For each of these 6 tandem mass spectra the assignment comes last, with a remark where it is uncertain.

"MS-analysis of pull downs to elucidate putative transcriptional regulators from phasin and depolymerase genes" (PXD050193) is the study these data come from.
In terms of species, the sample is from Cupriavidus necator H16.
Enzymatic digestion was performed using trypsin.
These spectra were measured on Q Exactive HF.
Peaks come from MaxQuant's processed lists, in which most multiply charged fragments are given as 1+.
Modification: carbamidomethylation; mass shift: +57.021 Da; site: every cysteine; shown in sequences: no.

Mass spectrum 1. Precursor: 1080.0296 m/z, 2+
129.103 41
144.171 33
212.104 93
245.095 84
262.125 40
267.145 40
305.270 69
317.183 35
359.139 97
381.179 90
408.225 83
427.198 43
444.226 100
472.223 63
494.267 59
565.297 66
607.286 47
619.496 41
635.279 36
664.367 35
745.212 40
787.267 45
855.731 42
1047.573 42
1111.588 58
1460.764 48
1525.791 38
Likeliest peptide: GGPM(+15.99)LYADQVGLYNVALSM(+15.99)K
Reliability: 0.90
Runners-up: none
Explained peaks:
y3: 381.18
y4: 494.27
y5: 565.30
y6: 664.37
y10: 1111.59
b3: 212.10
b4: 359.14
b5: 472.22
b6: 635.28
y1-H2O: 129.10
y3-CH4SO: 317.18
b5-CH4SO: 408.23
a5: 444.23

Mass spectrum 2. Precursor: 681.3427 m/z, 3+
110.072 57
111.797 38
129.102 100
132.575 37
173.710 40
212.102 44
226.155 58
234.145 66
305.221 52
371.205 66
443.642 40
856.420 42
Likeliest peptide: KPYPNQQVNDM(+15.99)IVQHSK
Reliability: 0.90
Runners-up: none
Explained peaks:
y2: 234.15
y3: 371.21
b2: 226.16
b7: 856.42
y1-H2O: 129.10
int PN: 212.10
imm H: 110.07

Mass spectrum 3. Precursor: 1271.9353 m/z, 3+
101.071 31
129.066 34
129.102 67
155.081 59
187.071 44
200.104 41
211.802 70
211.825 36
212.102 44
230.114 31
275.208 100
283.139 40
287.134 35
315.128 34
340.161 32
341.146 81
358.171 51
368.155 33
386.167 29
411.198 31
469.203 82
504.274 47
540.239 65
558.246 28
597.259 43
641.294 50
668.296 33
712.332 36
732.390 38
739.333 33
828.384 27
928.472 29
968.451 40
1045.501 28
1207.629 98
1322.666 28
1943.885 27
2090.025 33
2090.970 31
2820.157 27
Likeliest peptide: AGEGATAGAAAGAGAAGGQQAQPQDDNVVDAEFKEVNDKK
Reliability: 0.90
Runners-up: none
Explained peaks:
y2: 275.21
y4: 504.27
y6: 732.39
y10: 1207.63
y11: 1322.67
y18: 2090.03
y18++: 1045.50
b2: 129.07
b4: 315.13
b5: 386.17
b7: 558.25
b11: 828.38
y1-H2O: 129.10
b5-H2O: 368.16
b6-H2O: 469.20
b7-H2O: 540.24
b8-H2O: 597.26
b9-H2O: 668.30
b10-H2O: 739.33
a2: 101.07
a3: 230.11
a4: 287.13
a5: 358.17
int GE: 187.07
int QA: 200.10
int PQD: 341.15

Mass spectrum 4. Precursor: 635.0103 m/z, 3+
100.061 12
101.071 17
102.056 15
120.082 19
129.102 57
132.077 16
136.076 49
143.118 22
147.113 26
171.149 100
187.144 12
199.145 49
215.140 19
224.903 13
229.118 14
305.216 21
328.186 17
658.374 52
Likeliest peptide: VVELYNATINQPALTEK
Reliability: 0.90
Runners-up: none
Explained peaks:
y1: 147.11
y6: 658.37
b2: 199.15
b3: 328.19
y1-H2O: 129.10
a2: 171.15
int TI-CO: 187.14
int TI: 215.14
int VE: 229.12
imm Q: 101.07
imm E: 102.06
imm Y: 136.08

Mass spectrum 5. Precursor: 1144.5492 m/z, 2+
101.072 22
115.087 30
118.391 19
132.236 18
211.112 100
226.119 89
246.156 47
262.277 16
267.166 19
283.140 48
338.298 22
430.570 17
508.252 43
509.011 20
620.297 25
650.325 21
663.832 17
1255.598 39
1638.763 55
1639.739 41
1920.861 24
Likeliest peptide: AAPQPGQPGAASPPASAPDASTDAR
Reliability: 0.60
Runners-up: none
Explained peaks:
y2: 246.16
y6: 620.30
y13: 1255.60
y18: 1638.76
b7: 650.33
a2: 115.09
int PGA: 226.12
int QPG: 283.14
int PQPGQ: 508.25
imm Q: 101.07

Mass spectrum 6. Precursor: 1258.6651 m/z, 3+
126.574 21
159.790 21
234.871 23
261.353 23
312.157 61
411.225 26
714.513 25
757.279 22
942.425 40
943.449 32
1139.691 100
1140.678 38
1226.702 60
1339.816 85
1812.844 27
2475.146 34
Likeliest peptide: YPANYGYIPQTLSGDGDPVDVLVLSPFPILAGAVVR
Reliability: 0.60
Runners-up: none
Explained peaks:
y11: 1139.69
y12: 1226.70
y13: 1339.82
b8: 942.43
b17: 1812.84
int DPV: 312.16
int PVDV: 411.23